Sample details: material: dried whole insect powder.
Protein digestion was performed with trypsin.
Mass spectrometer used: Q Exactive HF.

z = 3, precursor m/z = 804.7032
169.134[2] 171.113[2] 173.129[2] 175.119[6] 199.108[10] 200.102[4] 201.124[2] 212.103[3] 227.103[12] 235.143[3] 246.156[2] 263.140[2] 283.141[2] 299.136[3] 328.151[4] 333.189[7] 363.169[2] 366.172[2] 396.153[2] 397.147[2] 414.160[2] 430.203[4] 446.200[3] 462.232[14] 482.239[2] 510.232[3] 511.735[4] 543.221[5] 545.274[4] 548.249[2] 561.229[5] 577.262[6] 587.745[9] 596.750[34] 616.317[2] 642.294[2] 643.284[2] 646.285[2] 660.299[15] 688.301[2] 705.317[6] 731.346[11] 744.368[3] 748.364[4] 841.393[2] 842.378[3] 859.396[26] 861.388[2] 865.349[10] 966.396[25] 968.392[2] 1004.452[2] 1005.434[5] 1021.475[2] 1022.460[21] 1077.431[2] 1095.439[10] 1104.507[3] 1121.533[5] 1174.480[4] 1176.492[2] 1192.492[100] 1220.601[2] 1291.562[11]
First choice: DPNSFVAQYVVPETC(cam)QDESAR 0.99
Mods: carbamidomethylation on C15
Molecular formula: C102H154N28O38S
Monoisotopic mass: 2411.0700 Da
Error: +7.4 ppm
Share of listed intensity explained: 87%
Cleavages seen: 16 of 20
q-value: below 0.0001
Protein: Vitellogenin A (VgA, A0A1L5LBJ0)
Neutral mass: 2411.088 Da
Order not shown by the fragments: D1-S4, A7-Q8
Identified fragments: 1192.492 -> y10, 596.750 -> y10++, 859.396 -> b8, 966.396 -> y8, 1022.460 -> b9, 660.299 -> b6, 462.232 -> y4, 227.103 -> int PE, 1291.562 -> y11, 1095.439 -> y9, 865.349 -> y7, 199.108 -> int PE-CO, 587.745 -> y10-H2O++, 333.189 -> y3, 175.119 -> y1, 705.317 -> y6, 577.262 -> y5, 1121.533 -> b10, 1005.434 -> b9-NH3, 543.221 -> b5-H2O, 561.229 -> b5, 328.151 -> int PET, 545.274 -> int PNSFV, 1174.480 -> y10-H2O, 200.102 -> int AQ, 842.378 -> b8-NH3, 212.103 -> int PN, 299.136 -> a3, 235.143 -> int YV-CO, 1104.507 -> b10-NH3, 414.160 -> b4, 1004.452 -> b9-H2O, 396.153 -> b4-H2O, 263.140 -> int YV, 1077.431 -> y9-H2O, 171.113 -> int VA, 642.294 -> b6-H2O, 246.156 -> y2, 646.285 -> y11++, 363.169 -> int AQY, 1220.601 -> b11